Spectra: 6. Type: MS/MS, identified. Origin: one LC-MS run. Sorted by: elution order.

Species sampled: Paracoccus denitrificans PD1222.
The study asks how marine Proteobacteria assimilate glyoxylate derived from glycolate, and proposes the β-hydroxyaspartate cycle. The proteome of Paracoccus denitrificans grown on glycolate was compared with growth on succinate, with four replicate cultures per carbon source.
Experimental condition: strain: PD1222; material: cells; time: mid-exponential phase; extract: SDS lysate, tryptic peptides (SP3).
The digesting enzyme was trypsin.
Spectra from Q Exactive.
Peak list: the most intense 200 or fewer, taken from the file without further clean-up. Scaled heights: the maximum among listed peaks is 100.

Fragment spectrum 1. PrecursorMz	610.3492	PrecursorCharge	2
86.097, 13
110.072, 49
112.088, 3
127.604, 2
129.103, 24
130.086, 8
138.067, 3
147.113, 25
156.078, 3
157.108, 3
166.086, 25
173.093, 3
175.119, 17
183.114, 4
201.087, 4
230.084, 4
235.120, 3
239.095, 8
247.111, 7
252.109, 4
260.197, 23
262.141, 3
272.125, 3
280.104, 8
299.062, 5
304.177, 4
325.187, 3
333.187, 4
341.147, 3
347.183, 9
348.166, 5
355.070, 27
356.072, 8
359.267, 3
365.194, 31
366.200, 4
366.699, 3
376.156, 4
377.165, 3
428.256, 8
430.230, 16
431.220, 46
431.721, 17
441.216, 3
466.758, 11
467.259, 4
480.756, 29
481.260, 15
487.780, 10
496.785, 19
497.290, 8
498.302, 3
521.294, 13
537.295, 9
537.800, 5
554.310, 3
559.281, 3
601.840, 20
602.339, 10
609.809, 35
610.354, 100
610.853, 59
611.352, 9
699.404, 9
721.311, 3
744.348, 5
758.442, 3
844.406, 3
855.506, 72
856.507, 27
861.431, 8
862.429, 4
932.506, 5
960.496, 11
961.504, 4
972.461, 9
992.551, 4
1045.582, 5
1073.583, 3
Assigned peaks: 147.113 is y1; 260.197 is y2; 359.267 is y3; 699.404 is y6; 521.294 is b4; 861.431 is b7; 431.220 is b7²⁺; 960.496 is b8; 480.756 is b8²⁺; 1073.583 is b9; 537.295 is b9²⁺; 129.103 is y1-H2O; 130.086 is y1-NH3; 932.506 is y8-H2O; 466.758 is y8-H2O²⁺; 1045.582 is y9-H2O; 844.406 is b7-NH3; 601.840 is prec-NH3²⁺; 610.354 is prec²⁺; 235.120 is int. HP; 252.109 is int. NH; 341.147 is int. PNE; 365.194 is int. LNH; 86.097 is immonium L/I; 110.072 is immonium H; 112.088 is immonium R-NH3; 366.200 is int. LNH+i; 431.721 is b7²⁺+i; 467.259 is y8-H2O²⁺+i; 481.260 is b8²⁺+i; 537.800 is b9²⁺+i; 602.339 is prec-NH3²⁺+i; 610.853 is prec²⁺+i; 611.352 is prec²⁺+2i; 862.429 is b7+i; 961.504 is b8+i
Ranked matches:
#1 RLNHPNEVLK: very likely, 90%
Modifications: none; Calculated monoisotopic mass: 1218.6833 Da; Bonds covered: 4 of 9; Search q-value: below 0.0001; Organism: Paracoccus denitrificans; Precursor neutral mass: 1218.684 Da; Residues whose order the peaks leave open: R1-H4, P5-E7
Likely co-fragmented peptide: VM[Oxidation]EVANEPGEK, 2+, precursor 609.79. Ions: 247.111 is b2; 376.156 is b3; 430.230 is y4; 744.348 is y7; 972.461 is y9

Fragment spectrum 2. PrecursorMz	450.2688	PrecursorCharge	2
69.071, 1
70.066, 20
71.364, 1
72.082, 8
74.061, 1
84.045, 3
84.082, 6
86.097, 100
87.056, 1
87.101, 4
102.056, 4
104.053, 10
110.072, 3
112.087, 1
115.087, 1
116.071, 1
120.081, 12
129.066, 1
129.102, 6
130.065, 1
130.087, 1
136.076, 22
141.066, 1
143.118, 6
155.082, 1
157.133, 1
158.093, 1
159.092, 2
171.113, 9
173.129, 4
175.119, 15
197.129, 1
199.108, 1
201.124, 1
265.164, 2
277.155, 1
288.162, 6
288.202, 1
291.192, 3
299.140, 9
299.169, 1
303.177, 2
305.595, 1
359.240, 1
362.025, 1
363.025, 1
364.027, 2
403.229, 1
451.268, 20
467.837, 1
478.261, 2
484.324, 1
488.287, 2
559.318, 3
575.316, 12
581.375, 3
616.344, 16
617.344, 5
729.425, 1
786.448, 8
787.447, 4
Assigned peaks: 175.119 is y1; 288.202 is y2; 359.240 is y3; 488.287 is y4; 559.318 is y5; 616.344 is y6; 729.425 is y7; 786.448 is y8; 171.113 is b2; 158.093 is y1-NH3; 143.118 is a2; 129.066 is int. GA; 299.169 is int. GLGA; 84.045 is immonium E-H2O; 86.097 is immonium L/I; 102.056 is immonium E; 112.087 is immonium R-NH3; 87.101 is immonium L/I+i; 617.344 is y6+i; 787.447 is y8+i
Ranked matches:
#1 LGLGAEALR: near certain, 99%
Modifications: none; Calculated monoisotopic mass: 898.5236 Da; Bonds covered: 8 of 8; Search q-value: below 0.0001; Organism: Paracoccus denitrificans; Precursor neutral mass: 898.523 Da; Residues whose order the peaks leave open: none

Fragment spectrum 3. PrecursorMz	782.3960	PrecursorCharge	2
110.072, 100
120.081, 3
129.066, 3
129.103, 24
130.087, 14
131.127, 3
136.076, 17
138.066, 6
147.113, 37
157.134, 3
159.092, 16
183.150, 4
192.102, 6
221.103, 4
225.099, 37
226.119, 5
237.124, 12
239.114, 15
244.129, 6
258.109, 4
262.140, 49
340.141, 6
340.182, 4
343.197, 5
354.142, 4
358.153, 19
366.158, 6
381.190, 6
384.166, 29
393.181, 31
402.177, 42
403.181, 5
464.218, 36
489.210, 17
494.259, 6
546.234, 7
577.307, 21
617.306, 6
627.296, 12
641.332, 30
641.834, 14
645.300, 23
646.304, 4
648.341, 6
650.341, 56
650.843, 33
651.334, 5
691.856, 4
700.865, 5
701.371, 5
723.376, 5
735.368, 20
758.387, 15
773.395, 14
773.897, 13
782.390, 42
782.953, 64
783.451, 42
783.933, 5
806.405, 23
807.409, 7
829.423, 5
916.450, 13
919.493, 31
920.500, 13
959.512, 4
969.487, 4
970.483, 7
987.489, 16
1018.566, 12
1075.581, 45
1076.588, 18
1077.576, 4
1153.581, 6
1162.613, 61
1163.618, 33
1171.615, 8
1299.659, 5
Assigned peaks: 147.113 is y1; 262.140 is y2; 393.181 is y3; 464.218 is y4; 577.307 is y5; 648.341 is y6; 735.368 is y7; 806.405 is y8; 919.493 is y9; 1018.566 is y10; 1075.581 is y11; 1162.613 is y12; 1299.659 is y13; 650.341 is y13²⁺; 700.865 is y14²⁺; 402.177 is b3; 489.210 is b4; 546.234 is b5; 645.300 is b6; 758.387 is b7; 829.423 is b8; 916.450 is b9; 987.489 is b10; 1171.615 is b12; 129.103 is y1-H2O; 130.087 is y1-NH3; 244.129 is y2-H2O; 641.332 is y13-H2O²⁺; 691.856 is y14-H2O²⁺; 384.166 is b3-H2O; 627.296 is b6-H2O; 969.487 is b10-H2O; 237.124 is a2; 617.306 is a6; 773.395 is prec-H2O²⁺; 221.103 is int. TH-H2O; 225.099 is int. HS; 239.114 is int. TH; 343.197 is int. LASA; 381.190 is int. HSGV; 110.072 is immonium H; 136.076 is immonium Y; 403.181 is b3+i; 641.834 is y13-H2O²⁺+i; 646.304 is b6+i; 650.843 is y13²⁺+i; 701.371 is y14²⁺+i; 773.897 is prec-H2O²⁺+i; 807.409 is y8+i; 920.500 is y9+i; 1076.588 is y11+i; 1163.618 is y12+i
Ranked matches:
#1 YTHSGVLASALAMDK: near certain, 99%
Modifications: none; Calculated monoisotopic mass: 1562.7763 Da; Bonds covered: 14 of 14; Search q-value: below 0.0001; Organism: Paracoccus denitrificans; Precursor neutral mass: 1562.777 Da; Residues whose order the peaks leave open: none

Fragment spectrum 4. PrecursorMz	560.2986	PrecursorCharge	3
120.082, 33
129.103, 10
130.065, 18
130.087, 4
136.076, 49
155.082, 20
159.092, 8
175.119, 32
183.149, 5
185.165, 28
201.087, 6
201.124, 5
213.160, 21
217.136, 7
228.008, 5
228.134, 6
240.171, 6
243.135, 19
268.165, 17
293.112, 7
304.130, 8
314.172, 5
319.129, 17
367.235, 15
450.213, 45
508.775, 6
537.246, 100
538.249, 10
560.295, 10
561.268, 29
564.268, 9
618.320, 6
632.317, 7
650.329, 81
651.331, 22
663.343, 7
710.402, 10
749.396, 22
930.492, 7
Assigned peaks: 175.119 is y1; 450.213 is y4; 537.246 is y5; 650.329 is y6; 749.396 is y7; 564.268 is b5; 663.343 is b6; 930.492 is b9; 632.317 is y6-H2O; 304.130 is b3-H2O; 560.295 is prec³⁺; 155.082 is int. PG; 185.165 is int. LV-CO; 201.124 is int. LS; 213.160 is int. LV; 243.135 is int. EL; 268.165 is int. PGL; 293.112 is int. YE; 367.235 is int. LVPG; 136.076 is immonium Y; 538.249 is y5+i; 651.331 is y6+i
Ranked matches:
#1 ASYELVPGLVLSGSMR: very likely, 90%
Modifications: none; Calculated monoisotopic mass: 1677.8760 Da; Bonds covered: 7 of 15; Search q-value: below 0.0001; Organism: Paracoccus denitrificans; Precursor neutral mass: 1677.874 Da; Residues whose order the peaks leave open: A1-L5, P7-L9, G13-M15

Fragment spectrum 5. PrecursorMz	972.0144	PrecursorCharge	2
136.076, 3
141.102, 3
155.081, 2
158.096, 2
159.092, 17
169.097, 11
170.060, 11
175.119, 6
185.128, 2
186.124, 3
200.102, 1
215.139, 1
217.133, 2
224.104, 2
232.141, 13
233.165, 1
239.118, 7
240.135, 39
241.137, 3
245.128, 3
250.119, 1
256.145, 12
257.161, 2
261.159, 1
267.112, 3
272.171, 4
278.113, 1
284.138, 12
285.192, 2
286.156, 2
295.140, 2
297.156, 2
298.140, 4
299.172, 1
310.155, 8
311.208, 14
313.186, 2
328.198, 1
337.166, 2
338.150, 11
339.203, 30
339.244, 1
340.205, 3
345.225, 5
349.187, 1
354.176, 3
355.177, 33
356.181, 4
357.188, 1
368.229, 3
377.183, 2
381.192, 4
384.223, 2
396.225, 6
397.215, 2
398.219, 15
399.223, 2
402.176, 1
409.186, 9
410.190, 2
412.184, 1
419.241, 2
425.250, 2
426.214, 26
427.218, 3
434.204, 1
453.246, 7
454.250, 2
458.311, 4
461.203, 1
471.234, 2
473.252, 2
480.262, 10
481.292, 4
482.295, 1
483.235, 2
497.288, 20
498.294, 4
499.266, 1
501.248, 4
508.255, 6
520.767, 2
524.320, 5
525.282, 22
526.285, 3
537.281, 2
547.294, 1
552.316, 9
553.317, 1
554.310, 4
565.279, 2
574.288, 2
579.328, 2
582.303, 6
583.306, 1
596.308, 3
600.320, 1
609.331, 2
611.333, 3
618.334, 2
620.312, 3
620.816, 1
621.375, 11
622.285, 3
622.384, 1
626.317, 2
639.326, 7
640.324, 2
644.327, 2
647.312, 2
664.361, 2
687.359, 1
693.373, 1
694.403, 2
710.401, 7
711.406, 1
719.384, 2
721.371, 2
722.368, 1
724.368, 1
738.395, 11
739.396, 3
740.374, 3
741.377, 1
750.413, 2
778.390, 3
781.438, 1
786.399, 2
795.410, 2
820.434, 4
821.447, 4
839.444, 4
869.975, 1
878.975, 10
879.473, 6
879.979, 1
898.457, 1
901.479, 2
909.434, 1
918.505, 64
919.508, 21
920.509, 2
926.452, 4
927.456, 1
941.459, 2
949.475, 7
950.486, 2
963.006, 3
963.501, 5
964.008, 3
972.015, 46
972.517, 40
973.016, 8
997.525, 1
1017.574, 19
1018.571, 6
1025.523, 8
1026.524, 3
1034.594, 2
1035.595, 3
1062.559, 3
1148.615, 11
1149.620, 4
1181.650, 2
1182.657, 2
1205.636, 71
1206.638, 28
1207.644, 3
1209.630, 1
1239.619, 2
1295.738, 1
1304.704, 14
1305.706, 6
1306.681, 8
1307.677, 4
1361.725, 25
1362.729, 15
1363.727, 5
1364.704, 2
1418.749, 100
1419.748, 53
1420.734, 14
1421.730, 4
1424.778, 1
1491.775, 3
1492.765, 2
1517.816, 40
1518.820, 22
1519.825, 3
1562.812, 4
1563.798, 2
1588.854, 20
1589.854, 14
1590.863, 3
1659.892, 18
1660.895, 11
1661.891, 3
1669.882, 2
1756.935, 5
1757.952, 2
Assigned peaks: 175.119 is y1; 232.141 is y2; 345.225 is y3; 458.311 is y4; 621.375 is y5; 750.413 is y6; 821.447 is y7; 918.505 is y8; 1017.574 is y9; 1148.615 is y10; 1205.636 is y11; 1304.704 is y12; 1361.725 is y13; 1418.749 is y14; 1517.816 is y15; 1588.854 is y16; 1659.892 is y17; 1756.935 is y18; 878.975 is y18²⁺; 284.138 is b2; 355.177 is b3; 426.214 is b4; 525.282 is b5; 582.303 is b6; 639.326 is b7; 738.395 is b8; 795.410 is b9; 926.452 is b10; 1025.523 is b11; 328.198 is y3-NH3; 901.479 is y8-NH3; 869.975 is y18-H2O²⁺; 337.166 is b3-H2O; 256.145 is a2; 398.219 is a4; 497.288 is a5; 554.310 is a6; 611.333 is a7; 710.401 is a8; 898.457 is a10; 997.525 is a11; 963.006 is prec-H2O²⁺; 963.501 is prec-NH3²⁺; 972.015 is prec²⁺; 141.102 is int. PA-CO; 169.097 is int. PA; 240.135 is int. PAA; 298.140 is int. PAE; 299.172 is int. AAVG; 313.186 is int. VGGV; 339.203 is int. PAAV; 396.225 is int. PAAVG; 453.246 is int. PAAVGG; 461.203 is int. PAEY; 574.288 is int. PAEYL; 136.076 is immonium Y; 159.092 is immonium W; 241.137 is int. PAA+i; 340.205 is int. PAAV+i; 356.181 is b3+i; 357.188 is b3+2i; 399.223 is a4+i; 427.218 is b4+i; 454.250 is int. PAAVGG+i; 498.294 is a5+i; 526.285 is b5+i; 583.306 is b6+i; 622.384 is y5+i; 640.324 is b7+i; 711.406 is a8+i; 739.396 is b8+i; 879.473 is y18²⁺+i; 879.979 is y18²⁺+2i; 919.508 is y8+i; 920.509 is y8+2i; 927.456 is b10+i; 964.008 is prec-NH3²⁺+i; 972.517 is prec²⁺+i; 973.016 is prec²⁺+2i; 1018.571 is y9+i; 1026.524 is b11+i; 1149.620 is y10+i; 1206.638 is y11+i; 1207.644 is y11+2i; 1305.706 is y12+i; 1362.729 is y13+i; 1363.727 is y13+2i; 1419.748 is y14+i; 1518.820 is y15+i; 1519.825 is y15+2i; 1589.854 is y16+i; 1590.863 is y16+2i; 1660.895 is y17+i; 1661.891 is y17+2i; 1757.952 is y18+i
Ranked matches:
#1 WPAAVGGVGMVPAEYLIGR: near certain, 99%
Modifications: none; Calculated monoisotopic mass: 1942.0135 Da; Bonds covered: 18 of 18; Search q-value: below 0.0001; Organism: Paracoccus denitrificans; Precursor neutral mass: 1942.014 Da; Residues whose order the peaks leave open: none
Likely co-fragmented peptide: LTSVDGAPEAVQAIAAGGPFIETTAQFPR, 3+, precursor 972.17. Ions: 215.139 is b2; 272.171 is y2; 419.241 is y3; 618.334 is y5; 644.327 is b7; 719.384 is y6; 741.377 is b8; 820.434 is y7; 941.459 is b10; 949.475 is y8; 1062.559 is y9; 1209.630 is y10; 1239.619 is b13; 1306.681 is y11

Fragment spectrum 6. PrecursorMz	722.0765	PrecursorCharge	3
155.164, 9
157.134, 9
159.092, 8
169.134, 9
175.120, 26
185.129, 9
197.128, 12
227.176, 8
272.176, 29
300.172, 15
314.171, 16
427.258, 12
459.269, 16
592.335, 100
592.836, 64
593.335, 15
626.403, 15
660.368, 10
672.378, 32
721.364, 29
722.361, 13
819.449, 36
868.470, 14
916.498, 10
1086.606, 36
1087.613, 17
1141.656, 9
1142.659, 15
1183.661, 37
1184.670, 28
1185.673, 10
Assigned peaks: 175.120 is y1; 459.269 is y4; 672.378 is y6; 819.449 is y7; 1086.606 is y10; 1183.661 is y11; 592.335 is y11²⁺; 185.129 is b2; 314.171 is b3; 427.258 is b4; 868.470 is b9; 157.134 is a2; 227.176 is int. IL; 592.836 is y11²⁺+i; 593.335 is y11²⁺+2i; 1087.613 is y10+i; 1184.670 is y11+i; 1185.673 is y11+2i
Ranked matches:
#1 LAEILAEAGLPPGIFNVVQGR: near certain, 99%
Modifications: none; Calculated monoisotopic mass: 2163.2052 Da; Bonds covered: 10 of 20; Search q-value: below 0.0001; Organism: Paracoccus denitrificans; Precursor neutral mass: 2163.208 Da; Residues whose order the peaks leave open: L1-A2, L5-G9, P12-I14, N16-V17, V18-G20